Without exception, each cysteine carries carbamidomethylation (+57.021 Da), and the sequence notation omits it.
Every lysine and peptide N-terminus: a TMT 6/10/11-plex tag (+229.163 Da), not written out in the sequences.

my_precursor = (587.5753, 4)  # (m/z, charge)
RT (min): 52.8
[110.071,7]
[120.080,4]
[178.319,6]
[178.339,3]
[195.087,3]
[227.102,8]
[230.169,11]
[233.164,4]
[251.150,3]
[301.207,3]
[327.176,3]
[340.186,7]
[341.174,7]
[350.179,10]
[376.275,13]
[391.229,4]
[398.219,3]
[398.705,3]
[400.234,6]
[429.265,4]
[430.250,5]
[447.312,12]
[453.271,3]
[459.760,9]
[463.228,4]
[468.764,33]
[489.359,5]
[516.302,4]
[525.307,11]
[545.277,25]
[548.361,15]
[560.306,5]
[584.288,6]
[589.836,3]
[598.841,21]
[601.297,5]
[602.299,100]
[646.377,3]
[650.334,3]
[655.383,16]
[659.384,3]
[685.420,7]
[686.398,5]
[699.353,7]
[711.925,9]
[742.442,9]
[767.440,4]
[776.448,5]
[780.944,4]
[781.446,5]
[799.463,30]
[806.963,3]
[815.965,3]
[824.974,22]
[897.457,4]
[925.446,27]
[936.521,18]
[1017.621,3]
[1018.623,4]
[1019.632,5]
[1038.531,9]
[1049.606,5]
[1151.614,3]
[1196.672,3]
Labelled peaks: 376.275 y1+ +K | 447.312 y2+ +A | 548.361 y3+ +T | 685.420 y4+ +H | 742.442 y5+ +G | 799.463 y6+ +G | 400.234 y6++ | 936.521 y7+ +H | 468.764 y7++ | 1049.606 y8+ +I | 525.307 y8++ | 1196.672 y9+ +F | 598.841 y9++ | 655.383 y10++ +L | 711.925 y11++ +L | 776.448 y12++ +E | 824.974 y13++ +P | 301.207 b1+ +A | 430.250 b2+ +E | 545.277 b3+ +D | 602.299 b4+ +G | 699.353 b5+ +P | 925.446 b7+ +PE | 1038.531 b8+ +L | 1151.614 b9+ +L | 781.446 y6-H2O+ | 391.229 y6-H2O++ | 459.760 y7-H2O++ | 516.302 y8-H2O++ | 589.836 y9-H2O++ | 646.377 y10-H2O++ | 767.440 y12-H2O++ | 815.965 y13-H2O++ | 584.288 b4-H2O+ | 897.457 a7+ | 195.087 internal HG | 227.102 internal PE | 251.150 internal IH | 340.186 internal PEL | 398.219 internal FIH | 453.271 internal PELL | 110.071 imm(H) | 120.080 imm(F) | 230.169 tag ion
Assignment: AEDGPPELLFIHGGHTAK - 99%
Mods: only the fixed ones | Molecular formula: C101[13C]8H169N25[15N]2O30 | Bond coverage: 17 of 17 | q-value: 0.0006 | Neutral mass: 2346.272 Da | Specificity: one end was not made by the enzyme

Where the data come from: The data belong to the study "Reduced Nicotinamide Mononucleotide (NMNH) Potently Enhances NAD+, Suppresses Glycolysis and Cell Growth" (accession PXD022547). The sample under study is from Homo sapiens. Sample details: material: cultured cells. Proteins were subjected to digestion with trypsin. The spectra come from Orbitrap Fusion Lumos, and fragmentation was by HCD.